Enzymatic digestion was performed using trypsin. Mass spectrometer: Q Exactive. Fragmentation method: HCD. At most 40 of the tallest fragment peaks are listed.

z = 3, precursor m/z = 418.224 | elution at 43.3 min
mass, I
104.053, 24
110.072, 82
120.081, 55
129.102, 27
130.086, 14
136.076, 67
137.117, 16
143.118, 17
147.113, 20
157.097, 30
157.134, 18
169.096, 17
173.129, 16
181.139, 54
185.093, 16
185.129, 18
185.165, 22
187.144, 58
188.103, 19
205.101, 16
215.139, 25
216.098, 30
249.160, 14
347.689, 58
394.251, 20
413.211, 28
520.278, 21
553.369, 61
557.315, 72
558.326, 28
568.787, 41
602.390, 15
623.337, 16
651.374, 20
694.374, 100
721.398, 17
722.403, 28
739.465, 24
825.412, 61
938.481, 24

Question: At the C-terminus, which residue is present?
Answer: R (arginine).

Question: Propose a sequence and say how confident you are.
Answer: VNTLMHYNVR[+6.0201] 0.99

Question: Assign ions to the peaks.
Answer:
imm. M	104.05
imm. H	110.07
imm. Y	136.08
y1	181.14
int(TL-CO)	187.14
int(NT-CO)	188.10
int(TL)	215.14
int(NT)	216.10
y5^2+	347.69
y3	394.25
y6^2+	413.21
y8^2+	520.28
y4	557.32
y9-NH3^2+	568.79
y5	694.37
y6	825.41

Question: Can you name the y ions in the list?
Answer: y1, y3, y4, y5, y6 and y8.

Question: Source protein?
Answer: Plexin-B2 (PLXNB2, O15031), residues 1542 to 1551.

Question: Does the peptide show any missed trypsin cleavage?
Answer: The peptide contains none.